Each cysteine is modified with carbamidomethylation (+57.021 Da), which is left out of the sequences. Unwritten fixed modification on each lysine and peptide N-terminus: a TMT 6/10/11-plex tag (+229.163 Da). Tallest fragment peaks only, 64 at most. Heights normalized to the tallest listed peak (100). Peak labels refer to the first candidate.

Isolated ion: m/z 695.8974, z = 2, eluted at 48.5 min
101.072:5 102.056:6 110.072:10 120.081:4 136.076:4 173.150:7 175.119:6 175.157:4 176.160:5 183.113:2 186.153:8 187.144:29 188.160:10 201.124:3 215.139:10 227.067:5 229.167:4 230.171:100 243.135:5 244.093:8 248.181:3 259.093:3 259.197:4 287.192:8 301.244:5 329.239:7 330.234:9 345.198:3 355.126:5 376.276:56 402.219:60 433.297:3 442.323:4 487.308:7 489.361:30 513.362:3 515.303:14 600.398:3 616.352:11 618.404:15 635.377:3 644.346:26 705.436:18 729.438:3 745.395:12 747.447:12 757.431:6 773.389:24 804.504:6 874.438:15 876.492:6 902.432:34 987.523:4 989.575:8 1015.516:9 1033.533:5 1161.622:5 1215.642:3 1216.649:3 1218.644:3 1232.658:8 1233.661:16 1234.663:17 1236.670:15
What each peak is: [(102.056, "immonium E"), (215.139, "internal LE-CO"), (230.171, "whole tag"), (243.135, "internal LE"), (259.093, "internal EE"), (259.197, "a1"), (287.192, "b1"), (376.276, "y1"), (402.219, "b2"), (487.308, "a3"), (489.361, "y2"), (515.303, "b3"), (600.398, "y3-H2O"), (616.352, "a4"), (618.404, "y3"), (644.346, "b4"), (729.438, "y4-H2O"), (745.395, "a5"), (747.447, "y4"), (773.389, "b5"), (874.438, "a6"), (876.492, "y5"), (902.432, "b6"), (987.523, "a7"), (989.575, "y6"), (1015.516, "b7")]
Rank 1: GDLEEELK, probability 0.99
Modified residues: only the fixed ones | Formula: C55[13C]8H105N11[15N]2O21 | Precursor mass error: +3.3 ppm | Explained intensity: 65% | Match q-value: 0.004 | Neutral mass: 1389.780 Da | Order not fixed by the main ion series: none

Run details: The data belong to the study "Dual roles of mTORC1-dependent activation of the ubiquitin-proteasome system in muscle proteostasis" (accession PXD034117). The sample analysed here came from Mus musculus. The sample: material: skeletal muscle. The protein sample was treated with trypsin for digestion. Data were collected on Q Exactive HF.